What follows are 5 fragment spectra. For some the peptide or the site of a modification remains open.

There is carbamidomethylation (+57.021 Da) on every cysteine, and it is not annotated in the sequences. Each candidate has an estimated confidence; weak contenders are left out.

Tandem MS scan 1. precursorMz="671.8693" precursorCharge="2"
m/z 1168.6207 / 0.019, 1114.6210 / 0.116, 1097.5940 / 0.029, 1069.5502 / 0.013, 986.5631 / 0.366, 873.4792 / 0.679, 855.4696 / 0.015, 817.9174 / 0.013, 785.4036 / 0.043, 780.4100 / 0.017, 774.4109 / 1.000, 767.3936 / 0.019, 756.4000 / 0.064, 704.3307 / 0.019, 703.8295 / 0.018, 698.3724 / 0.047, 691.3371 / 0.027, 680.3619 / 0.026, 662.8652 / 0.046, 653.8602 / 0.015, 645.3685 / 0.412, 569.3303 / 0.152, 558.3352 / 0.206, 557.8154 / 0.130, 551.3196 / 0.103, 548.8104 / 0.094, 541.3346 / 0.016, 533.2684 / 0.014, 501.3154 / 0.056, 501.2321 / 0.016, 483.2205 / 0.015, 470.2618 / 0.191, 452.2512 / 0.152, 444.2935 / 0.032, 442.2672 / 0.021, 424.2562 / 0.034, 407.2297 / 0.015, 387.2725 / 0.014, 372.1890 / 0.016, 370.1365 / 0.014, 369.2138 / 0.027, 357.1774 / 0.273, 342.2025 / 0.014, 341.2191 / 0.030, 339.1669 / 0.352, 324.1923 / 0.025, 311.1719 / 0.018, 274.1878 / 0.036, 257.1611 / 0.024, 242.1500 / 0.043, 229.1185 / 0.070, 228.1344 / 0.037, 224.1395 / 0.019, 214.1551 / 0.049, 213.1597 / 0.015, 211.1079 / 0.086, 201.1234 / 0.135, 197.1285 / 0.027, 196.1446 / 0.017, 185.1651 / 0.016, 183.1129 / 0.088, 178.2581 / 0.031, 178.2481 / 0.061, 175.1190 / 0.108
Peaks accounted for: LV-CO internal (185.1651), a2 (201.1234), b2-H2O (211.1079), LV internal (213.1597), VQ internal (228.1344), b2 (229.1185), y2-H2O (242.1500), LVE-H2O internal (324.1923), b3-H2O (339.1669), VQL internal (341.2191), LVE internal (342.2025), b3 (357.1774), a4 (442.2672), b4-H2O (452.2512), b4 (470.2618), a5 (541.3346), b5-H2O (551.3196), b5 (569.3303), y7 (645.3685), parent-H2O^2 (662.8652), b6-H2O (680.3619), b6 (698.3724), y8-H2O (756.4000), y8 (774.4109), y9-H2O (855.4696), y9 (873.4792), y10 (986.5631), y11-NH3 (1097.5940), y11 (1114.6210)
Top hit: EVQLVETGGGLIQ
P(correct): 0.75

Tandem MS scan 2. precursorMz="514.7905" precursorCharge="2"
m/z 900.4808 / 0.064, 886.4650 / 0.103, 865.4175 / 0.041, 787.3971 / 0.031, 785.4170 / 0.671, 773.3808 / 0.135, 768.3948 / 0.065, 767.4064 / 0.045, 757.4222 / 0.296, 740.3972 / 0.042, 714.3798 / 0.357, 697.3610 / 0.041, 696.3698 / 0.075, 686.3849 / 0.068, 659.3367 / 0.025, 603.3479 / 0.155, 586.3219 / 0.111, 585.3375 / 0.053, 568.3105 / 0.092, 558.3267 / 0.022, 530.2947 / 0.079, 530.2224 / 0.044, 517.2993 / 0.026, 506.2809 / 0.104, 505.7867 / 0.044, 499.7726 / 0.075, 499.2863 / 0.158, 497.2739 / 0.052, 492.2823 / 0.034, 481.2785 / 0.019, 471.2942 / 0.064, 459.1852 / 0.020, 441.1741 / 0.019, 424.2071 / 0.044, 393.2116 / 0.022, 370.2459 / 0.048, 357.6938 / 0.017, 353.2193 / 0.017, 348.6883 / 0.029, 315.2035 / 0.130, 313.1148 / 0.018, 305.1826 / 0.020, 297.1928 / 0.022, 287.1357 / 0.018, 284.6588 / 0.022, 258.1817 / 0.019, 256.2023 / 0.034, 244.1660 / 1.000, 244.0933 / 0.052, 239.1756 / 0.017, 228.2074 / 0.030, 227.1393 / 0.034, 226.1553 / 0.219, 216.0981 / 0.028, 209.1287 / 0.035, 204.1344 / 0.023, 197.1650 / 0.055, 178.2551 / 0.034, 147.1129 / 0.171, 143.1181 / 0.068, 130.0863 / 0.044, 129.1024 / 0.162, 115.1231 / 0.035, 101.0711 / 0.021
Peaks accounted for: immonium Q (101.0711), a1 (115.1231), y1-H2O (129.1024), y1-NH3 (130.0863), y1 (147.1129), SQ internal (216.0981), y2-H2O (226.1553), y2-NH3 (227.1393), a2 (228.2074), b2-NH3 (239.1756), NE internal (244.0933), y2 (244.1660), b2 (256.2023), b5-H2O^2 (284.6588), SQA internal (287.1357), y3-H2O (297.1928), y3 (315.2035), b6-H2O^2 (348.6883), b3-NH3 (353.2193), b6^2 (357.6938), b3 (370.2459), b7^2 (393.2116), NESQ internal (459.1852), a4 (471.2942), b4-H2O (481.2785), b4 (499.2863), parent-H2O^2 (505.7867), parent-NH3^2 (506.2809), y5 (530.2947), a5 (558.3267), b5-H2O (568.3105), b5 (586.3219), y6 (659.3367), a6 (686.3849), b6-H2O (696.3698), b6 (714.3798), a7 (757.4222), b7-H2O (767.4064), b7-NH3 (768.3948), y7 (773.3808), b7 (785.4170), y8 (886.4650)
Top hit: K[+14.0157]LNESQAPK
P(correct): 0.90
Formula: C44H77N13O15 | Precursor mass error: +0.2 ppm | Explained intensity: 83% | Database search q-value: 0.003 | Residues the ladder does not order: none

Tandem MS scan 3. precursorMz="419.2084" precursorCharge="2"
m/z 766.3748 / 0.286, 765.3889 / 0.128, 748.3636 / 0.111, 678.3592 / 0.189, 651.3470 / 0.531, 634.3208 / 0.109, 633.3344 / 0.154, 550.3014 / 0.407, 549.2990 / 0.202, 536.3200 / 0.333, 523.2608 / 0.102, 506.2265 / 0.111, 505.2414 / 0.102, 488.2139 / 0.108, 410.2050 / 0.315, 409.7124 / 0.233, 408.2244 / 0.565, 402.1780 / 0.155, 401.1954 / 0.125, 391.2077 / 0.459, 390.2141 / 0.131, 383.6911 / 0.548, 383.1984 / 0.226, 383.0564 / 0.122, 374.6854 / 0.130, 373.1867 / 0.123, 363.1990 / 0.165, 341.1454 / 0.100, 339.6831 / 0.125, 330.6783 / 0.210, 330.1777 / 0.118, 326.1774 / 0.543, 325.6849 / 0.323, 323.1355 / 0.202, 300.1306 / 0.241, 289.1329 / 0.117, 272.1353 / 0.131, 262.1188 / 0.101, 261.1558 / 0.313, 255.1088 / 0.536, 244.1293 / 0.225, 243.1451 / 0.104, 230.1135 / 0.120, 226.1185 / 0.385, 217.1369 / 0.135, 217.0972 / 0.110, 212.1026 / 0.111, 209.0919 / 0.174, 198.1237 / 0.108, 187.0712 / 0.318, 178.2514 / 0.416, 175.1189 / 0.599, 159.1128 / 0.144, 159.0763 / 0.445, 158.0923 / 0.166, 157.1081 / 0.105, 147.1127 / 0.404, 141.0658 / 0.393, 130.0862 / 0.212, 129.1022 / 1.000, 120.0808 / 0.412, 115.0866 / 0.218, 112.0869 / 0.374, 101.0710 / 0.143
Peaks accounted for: immonium F (120.0808), y1-H2O (129.1022), y1-NH3 (130.0862), y1 (147.1127), a2 (159.0763), b2 (187.0712), y2-H2O (243.1451), y2-NH3 (244.1293), y2 (261.1558), b5^2 (289.1329), y5^2 (326.1774), y6-H2O^2 (374.6854), y6^2 (383.6911), y3-H2O (390.2141), y3 (408.2244), parent-H2O^2 (410.2050), N[+0.9840]KFN internal (505.2414), DN[+0.9840]KF internal (506.2265), y4 (536.3200), y5-NH3 (634.3208), y5 (651.3470), y6-H2O (748.3636), y6 (766.3748)
Top hit: ADN[+0.9840]KFNK
P(correct): 0.90
Formula: C36H56N10O13 | Precursor mass error: -0.7 ppm | Explained intensity: 46% | Residues the ladder does not order: none

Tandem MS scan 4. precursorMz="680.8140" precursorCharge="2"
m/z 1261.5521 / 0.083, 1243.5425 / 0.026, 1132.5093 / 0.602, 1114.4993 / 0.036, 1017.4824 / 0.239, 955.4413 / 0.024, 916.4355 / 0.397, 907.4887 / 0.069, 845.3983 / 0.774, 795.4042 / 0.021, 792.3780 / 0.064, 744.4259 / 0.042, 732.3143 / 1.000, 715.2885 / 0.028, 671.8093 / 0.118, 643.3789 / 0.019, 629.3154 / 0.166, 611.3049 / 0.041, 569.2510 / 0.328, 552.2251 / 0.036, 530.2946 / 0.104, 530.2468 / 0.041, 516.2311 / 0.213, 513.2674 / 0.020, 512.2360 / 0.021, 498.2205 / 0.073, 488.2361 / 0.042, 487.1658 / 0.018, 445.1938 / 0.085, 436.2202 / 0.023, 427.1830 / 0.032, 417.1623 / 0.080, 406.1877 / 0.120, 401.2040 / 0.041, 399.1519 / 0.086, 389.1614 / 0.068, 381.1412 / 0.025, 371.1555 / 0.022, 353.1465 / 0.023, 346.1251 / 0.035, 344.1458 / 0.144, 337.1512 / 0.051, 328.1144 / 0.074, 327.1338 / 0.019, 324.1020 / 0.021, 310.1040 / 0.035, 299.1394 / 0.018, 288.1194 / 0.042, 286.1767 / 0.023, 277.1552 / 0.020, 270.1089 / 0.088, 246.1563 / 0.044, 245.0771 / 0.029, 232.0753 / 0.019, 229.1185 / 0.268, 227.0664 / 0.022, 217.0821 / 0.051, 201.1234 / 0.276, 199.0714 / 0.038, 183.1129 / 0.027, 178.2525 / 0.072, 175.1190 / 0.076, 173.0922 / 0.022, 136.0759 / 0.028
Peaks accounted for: no assignments
Top hit: no confident match

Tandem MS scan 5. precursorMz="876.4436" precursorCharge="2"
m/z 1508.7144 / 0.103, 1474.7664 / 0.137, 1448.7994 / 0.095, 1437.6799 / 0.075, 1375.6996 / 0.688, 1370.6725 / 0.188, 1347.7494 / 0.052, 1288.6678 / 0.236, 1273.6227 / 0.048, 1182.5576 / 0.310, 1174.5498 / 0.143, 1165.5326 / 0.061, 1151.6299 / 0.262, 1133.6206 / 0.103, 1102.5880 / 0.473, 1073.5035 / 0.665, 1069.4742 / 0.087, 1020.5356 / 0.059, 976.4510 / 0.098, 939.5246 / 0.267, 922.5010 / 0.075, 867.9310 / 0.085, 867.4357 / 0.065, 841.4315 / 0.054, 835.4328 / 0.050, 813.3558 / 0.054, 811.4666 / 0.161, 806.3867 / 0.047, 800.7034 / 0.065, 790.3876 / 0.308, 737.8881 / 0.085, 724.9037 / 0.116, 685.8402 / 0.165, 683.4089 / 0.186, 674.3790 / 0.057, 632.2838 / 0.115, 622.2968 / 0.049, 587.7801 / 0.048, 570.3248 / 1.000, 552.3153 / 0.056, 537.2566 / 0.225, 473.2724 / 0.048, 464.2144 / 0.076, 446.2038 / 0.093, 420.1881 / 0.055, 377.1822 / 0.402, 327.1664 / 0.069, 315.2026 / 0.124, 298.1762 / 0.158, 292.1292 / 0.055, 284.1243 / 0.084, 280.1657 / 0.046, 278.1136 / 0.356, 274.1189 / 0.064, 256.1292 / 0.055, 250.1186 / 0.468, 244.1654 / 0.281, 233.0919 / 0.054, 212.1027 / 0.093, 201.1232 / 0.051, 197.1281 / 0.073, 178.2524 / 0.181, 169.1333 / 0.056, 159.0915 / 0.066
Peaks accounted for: immonium W (159.0915), y2 (244.1654), a2 (250.1186), PGT internal (256.1292), SW internal (274.1189), b2 (278.1136), YQ internal (292.1292), y3-NH3 (298.1762), y3 (315.2026), PGTA internal (327.1664), b3 (377.1822), YQQ internal (420.1881), b4-H2O (446.2038), b4 (464.2144), y5 (473.2724), y6-H2O (552.3153), y6 (570.3248), b5-H2O (632.2838), y7 (683.4089), y13^2 (737.8881), y8 (811.4666), b6 (813.3558), parent-H2O^2 (867.4357), parent-NH3^2 (867.9310), y9-NH3 (922.5010), y9 (939.5246), b8 (1069.4742), y10 (1102.5880), b9-NH3 (1165.5326), b9 (1182.5576), y11 (1288.6678), y12 (1375.6996), b12 (1437.6799), y13 (1474.7664), b13 (1508.7144)
Top hit: NYVSWYQQLPGTAPK
P(correct): 0.99
Formula: C82H118N20O23 | Precursor mass error: +2.7 ppm | Explained intensity: 65% | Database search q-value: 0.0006 | Termini: one end was not made by the enzyme | Residues the ladder does not order: N1-Y2, G11-T12, P14-K15

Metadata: The biological material was derived from Homo sapiens. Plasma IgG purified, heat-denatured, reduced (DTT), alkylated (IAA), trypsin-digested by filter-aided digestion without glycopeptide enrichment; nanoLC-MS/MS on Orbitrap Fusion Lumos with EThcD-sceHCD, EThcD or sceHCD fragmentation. The digesting enzyme was trypsin. Instrument: Orbitrap Fusion Lumos; fragmentation: HCD.